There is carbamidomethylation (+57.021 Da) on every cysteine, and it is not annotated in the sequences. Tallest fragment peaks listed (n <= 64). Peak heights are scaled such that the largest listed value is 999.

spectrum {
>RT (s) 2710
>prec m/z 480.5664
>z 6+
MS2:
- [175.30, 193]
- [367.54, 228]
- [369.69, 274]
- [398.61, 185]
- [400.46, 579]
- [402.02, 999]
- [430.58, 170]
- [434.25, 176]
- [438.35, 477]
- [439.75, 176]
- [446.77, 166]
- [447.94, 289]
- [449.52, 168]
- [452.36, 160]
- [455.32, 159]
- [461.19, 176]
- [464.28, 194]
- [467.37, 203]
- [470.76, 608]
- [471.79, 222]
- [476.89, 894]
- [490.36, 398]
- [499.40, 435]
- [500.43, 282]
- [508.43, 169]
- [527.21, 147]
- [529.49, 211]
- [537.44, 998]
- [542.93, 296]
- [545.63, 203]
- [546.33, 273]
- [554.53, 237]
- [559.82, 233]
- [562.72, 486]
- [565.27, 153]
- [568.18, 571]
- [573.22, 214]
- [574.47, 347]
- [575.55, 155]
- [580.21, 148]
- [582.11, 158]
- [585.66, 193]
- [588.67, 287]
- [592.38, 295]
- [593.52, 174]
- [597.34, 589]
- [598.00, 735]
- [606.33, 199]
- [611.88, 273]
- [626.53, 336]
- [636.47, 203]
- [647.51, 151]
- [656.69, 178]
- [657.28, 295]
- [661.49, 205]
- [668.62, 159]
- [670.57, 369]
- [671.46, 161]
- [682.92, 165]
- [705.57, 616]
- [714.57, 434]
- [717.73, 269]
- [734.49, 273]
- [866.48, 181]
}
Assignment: HGGM(ox)RDLHESGFSLSGSQIDDHVPKR
Certainty: high, 98%
Calculated mass: 2877.3576 Da; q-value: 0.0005; Protein match: Dihydropyrimidinase-related protein 5 isoform X1 (DPYSL5, A0ABM5F8S4); Precursor neutral mass: 2877.355 Da; Order not shown by the fragments: H1-G11, F12-S13, L14-S15, G16-I19, P24-K25
Assigned peaks: 175.30 [y1], 400.46 [y3], 499.40 [y4], 636.47 [y5], 866.48 [y7], 626.53 [y11^2], 597.34 [b11^2], 714.57 [b13^2], 476.89 [b13^3], 705.57 [b13-18^2], 562.72 [b16^3 or y15^3]

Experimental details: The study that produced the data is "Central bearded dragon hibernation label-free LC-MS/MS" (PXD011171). The sample was sourced from Pogona vitticeps. Digestion protease: trypsin. MS used: Orbitrap Fusion Lumos. Fragment tolerance: 0.5 m/z.